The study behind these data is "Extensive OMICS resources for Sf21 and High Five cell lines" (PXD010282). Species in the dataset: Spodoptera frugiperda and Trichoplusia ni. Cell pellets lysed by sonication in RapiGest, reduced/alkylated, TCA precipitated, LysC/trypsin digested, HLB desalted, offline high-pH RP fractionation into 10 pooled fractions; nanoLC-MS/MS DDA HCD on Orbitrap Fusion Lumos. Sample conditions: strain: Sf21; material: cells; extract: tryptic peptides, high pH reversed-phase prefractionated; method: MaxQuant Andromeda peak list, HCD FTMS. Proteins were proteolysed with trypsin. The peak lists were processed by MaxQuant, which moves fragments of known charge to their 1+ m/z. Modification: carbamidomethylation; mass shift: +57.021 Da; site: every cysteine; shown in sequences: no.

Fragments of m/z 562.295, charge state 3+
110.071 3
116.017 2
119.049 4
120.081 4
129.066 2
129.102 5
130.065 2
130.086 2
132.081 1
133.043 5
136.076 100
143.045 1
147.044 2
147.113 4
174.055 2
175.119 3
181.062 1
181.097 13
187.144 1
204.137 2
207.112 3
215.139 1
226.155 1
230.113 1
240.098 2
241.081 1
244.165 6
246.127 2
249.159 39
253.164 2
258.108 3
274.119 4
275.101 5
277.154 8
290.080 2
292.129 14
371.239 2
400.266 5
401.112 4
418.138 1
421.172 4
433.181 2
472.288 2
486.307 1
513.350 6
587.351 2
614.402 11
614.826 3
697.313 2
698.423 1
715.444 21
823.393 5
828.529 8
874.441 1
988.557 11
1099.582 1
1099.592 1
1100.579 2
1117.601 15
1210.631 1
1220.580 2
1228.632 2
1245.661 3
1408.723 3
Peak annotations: y1 +K 147.113, y2 +P 244.165, y3 +R 400.266, y4 +L 513.350, y5 +T 614.402, y6 +T 715.444, y7 +L 828.529, y8 +C 988.557, y9 +E 1117.601, y10 +Q 1245.661, y11 +Y 1408.723, b2 +YI 277.154, b5 +YQE 697.313, y1-H2O 129.102, y1-NH3 130.086, y2-H2O 226.155, y6-NH3 698.423, y9-H2O 1099.592, y9-NH3 1100.579, y10-NH3 1228.632, y10-NH3++ 614.826, a2 249.159, int LT-CO 187.144, int LT 215.139, int QE-CO 230.113, int QE-H2O 240.098, int CL-CO 246.127, int QE 258.108, int CL 274.119, int EC 290.080, int YQ 292.129, int TLR 371.239, int QEC 418.138, int YQE 421.172, int TTLR 472.288, C(cam) immonium 133.043, Y immonium 136.076
Best match: YIYQECLTTLRPK (confidence 0.99)
Modified residues: only the fixed ones
Calculated monoisotopic mass: 1683.8654 Da
Backbone bonds with an ion: 11 of 12
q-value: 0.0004
Neutral mass: 1683.863 Da
Residues the ladder does not order: Y1-I2